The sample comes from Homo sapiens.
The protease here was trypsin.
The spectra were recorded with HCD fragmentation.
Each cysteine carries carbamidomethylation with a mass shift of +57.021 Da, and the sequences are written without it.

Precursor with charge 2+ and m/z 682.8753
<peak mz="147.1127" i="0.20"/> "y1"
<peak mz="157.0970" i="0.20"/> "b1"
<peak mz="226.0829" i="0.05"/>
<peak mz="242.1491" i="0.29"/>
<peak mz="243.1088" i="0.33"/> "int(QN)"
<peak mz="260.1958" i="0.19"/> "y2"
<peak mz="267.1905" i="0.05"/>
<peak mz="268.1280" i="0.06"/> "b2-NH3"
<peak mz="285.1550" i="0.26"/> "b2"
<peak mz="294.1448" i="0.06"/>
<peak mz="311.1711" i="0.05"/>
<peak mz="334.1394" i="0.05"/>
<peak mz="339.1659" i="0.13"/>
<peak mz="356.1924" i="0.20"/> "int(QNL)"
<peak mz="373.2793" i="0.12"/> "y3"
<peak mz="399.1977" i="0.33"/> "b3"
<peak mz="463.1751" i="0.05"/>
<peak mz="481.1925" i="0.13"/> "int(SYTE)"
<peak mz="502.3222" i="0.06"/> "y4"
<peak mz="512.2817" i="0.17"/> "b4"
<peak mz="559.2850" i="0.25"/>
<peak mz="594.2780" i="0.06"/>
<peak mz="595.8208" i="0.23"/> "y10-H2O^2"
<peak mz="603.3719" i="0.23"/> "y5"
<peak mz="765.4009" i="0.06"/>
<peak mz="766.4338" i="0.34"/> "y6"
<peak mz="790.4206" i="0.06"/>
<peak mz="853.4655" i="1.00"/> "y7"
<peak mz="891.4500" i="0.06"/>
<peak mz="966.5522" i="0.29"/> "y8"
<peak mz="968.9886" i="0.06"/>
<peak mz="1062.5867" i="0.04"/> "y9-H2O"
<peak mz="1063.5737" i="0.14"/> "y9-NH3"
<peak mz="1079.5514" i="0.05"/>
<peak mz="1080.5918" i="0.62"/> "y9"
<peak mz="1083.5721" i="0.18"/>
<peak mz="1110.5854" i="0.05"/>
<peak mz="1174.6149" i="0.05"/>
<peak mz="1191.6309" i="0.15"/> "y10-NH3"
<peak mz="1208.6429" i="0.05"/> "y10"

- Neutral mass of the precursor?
  1363.736 Da, the result of (m/z minus 1.00728) times 2.

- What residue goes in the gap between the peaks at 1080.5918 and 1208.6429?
  Measured gap 128.0511 versus residue mass 128.0586: a match to glutamine (Q).

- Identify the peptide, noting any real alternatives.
  - [Carbamyl]-LQNLSYTEILK	99%

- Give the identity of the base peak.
  That peak, m/z 853.4655, is y7: the last 7 residues (SYTEILK), charge 1+.

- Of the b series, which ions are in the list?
  b1, b2, b3 and b4.

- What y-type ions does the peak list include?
  y1, y2, y3, y4, y5, y6, y7, y8, y9 and y10.